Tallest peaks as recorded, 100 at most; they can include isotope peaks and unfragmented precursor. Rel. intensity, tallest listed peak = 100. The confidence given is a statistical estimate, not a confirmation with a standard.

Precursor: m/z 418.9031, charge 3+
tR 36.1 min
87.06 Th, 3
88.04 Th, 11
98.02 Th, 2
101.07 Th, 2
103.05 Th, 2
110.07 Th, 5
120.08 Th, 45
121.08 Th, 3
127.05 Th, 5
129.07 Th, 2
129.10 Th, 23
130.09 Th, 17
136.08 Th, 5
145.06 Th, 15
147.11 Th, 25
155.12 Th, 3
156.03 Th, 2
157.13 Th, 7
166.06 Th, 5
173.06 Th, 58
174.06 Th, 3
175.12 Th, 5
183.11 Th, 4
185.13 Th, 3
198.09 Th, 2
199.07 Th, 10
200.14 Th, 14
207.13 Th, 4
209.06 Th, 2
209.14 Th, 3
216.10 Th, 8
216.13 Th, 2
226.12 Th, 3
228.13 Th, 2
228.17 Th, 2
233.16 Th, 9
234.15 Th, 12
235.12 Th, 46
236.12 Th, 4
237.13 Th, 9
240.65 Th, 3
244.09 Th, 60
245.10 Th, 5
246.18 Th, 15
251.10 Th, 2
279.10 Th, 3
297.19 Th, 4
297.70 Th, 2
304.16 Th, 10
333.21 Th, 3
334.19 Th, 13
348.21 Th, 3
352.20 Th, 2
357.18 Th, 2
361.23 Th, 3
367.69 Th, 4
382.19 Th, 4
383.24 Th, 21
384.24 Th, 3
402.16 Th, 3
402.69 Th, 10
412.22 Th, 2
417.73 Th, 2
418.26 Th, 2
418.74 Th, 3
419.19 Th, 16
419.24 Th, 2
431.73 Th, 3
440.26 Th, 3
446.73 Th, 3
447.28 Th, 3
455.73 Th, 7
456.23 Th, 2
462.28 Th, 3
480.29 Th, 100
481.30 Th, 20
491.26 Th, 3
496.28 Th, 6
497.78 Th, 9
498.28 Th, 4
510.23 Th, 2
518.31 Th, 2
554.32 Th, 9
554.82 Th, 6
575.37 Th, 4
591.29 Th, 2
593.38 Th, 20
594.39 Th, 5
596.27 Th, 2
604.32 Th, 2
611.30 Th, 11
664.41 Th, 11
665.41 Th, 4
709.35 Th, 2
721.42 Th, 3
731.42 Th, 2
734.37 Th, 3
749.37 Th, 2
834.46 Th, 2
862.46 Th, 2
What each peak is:
ion	m/z
y1 +K	147.11
y2 +V	246.18
y8^2+	440.26
y9^2+ +D	497.78
y10^2+ +L	554.32
b7^2+	412.22
b8^2+ +S	455.73
y1-H2O	129.10
y1-NH3	130.09
y2-H2O	228.17
b6-NH3	749.37
b8-H2O^2+	446.73
a2	233.16
immonium D	88.04
immonium H	110.07
immonium F	120.08
immonium F 13C	121.08
b8^2+ 13C	456.23
y9^2+ 13C	498.28
y10^2+ 13C	554.82
Best match: FLDRPHGSVVK
Reliability: near certain, 99%
PTMs: none | Chemical formula: C57H91N17O15 | Calculated mass: 1253.6881 Da | Mass error: -0.5 ppm | Intensity explained: 24% | Protein match: Glycosyl hydrolase, family 2 (PBR_1220, D8DV20) | Species: Segatella baroniae | Measured neutral mass: 1253.687 Da | Order taken from the database: R4-G7

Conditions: Source organism: Segatella baroniae B14. Sample details: strain: B14; material: cells; medium: M2-B. The protease used was trypsin. The instrument was Q Exactive HF, and the fragmentation method was HCD.